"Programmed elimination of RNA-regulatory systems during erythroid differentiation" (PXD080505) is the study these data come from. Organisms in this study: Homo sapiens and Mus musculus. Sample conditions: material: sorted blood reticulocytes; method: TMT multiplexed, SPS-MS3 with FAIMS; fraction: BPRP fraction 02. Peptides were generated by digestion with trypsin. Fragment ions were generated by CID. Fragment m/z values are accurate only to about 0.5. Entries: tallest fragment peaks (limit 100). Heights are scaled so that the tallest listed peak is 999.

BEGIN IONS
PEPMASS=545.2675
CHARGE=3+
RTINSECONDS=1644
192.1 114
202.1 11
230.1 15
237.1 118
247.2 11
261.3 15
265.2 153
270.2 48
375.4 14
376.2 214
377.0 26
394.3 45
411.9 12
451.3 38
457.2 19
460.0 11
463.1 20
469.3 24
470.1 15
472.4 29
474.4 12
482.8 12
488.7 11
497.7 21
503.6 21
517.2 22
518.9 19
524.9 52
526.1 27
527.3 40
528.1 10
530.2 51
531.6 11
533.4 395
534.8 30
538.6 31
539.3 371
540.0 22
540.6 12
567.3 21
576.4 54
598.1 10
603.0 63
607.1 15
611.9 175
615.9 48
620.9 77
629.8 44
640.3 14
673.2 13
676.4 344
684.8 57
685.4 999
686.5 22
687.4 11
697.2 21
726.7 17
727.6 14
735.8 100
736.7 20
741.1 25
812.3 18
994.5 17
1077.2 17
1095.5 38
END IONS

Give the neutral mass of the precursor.
1632.781 Da [(m/z − 1.00728) × 3].

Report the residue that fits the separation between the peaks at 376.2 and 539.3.
The observed gap, 163.1, agrees with the residue mass of tyrosine (Y), 163.1.

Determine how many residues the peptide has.
Residues: 12.

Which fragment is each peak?
m/z 376.2: y1 +K(+229.16)
m/z 539.3: y2 +Y
m/z 270.2: y2^2
m/z 472.4: y6^2
m/z 576.4: y8^2 +AH
m/z 611.9: y9^2 +A
m/z 685.4: y10^2 +F
m/z 735.8: y11^2 +T
m/z 265.2: b2 +YT
m/z 469.3: b8^2
m/z 497.7: b9^2 +G
m/z 1095.5: b10 +T
m/z 629.8: b11^2 +Y
m/z 567.3: y8-H2O^2
m/z 676.4: y10-H2O^2
m/z 394.3: b3-H2O
m/z 620.9: b11-H2O^2
m/z 237.1: a2
m/z 377.0: y1+i

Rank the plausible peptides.
YTFAAHMDGTYK(+229.16)
Certainty: 99%

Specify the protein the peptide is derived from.
Transmembrane emp24 domain-containing protein 2 (TMED2, Q15363, Homo sapiens), residues 80 to 91; it is shared, with other genes numbering 1.

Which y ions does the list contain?
y1, y2, y6, y8, y9, y10 and y11.